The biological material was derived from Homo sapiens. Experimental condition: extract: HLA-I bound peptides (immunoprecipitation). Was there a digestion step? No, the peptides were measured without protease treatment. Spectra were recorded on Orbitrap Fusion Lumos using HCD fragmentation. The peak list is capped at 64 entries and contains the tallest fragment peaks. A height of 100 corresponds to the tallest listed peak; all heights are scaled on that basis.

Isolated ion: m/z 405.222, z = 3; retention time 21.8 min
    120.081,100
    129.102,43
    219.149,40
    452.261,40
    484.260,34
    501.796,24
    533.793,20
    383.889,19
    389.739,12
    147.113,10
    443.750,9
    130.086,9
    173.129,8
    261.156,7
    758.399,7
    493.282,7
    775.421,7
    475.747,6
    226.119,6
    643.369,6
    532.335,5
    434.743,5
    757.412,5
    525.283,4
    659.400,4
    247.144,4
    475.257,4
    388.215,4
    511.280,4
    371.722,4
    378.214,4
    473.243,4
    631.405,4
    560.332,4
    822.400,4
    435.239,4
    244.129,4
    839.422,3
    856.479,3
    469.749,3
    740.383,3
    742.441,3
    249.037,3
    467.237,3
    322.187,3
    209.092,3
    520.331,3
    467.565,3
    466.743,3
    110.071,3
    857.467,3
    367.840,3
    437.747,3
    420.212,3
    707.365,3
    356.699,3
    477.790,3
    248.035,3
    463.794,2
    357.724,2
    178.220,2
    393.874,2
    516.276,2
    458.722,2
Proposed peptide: FVKRQFM(+15.99)NK
Confidence: 99%
Chemical formula: C55H88N16O13S
Backbone bonds with an ion: 6 of 8
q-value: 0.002
Fragment assignments: 120.081 -> immonium F; 129.102 -> y1-H2O; 130.086 -> y1-NH3; 147.113 -> y1; 219.149 -> a2; 244.129 -> y2-NH3; 247.144 -> b2; 261.156 -> y2; 383.889 -> p-CH4SO^3+; 388.215 -> y6-CH4SO^2+; 420.212 -> y6^2+; 452.261 -> y7-CH4SO^2+; 475.747 -> y7-NH3^2+; 484.260 -> y7^2+; 501.796 -> y8-CH4SO^2+; 525.283 -> y8-NH3^2+; 533.793 -> y8^2+; 560.332 -> int KRQF; 631.405 -> a5; 659.400 -> b5; 775.421 -> y6-CH4SO; 822.400 -> y6-NH3; 839.422 -> y6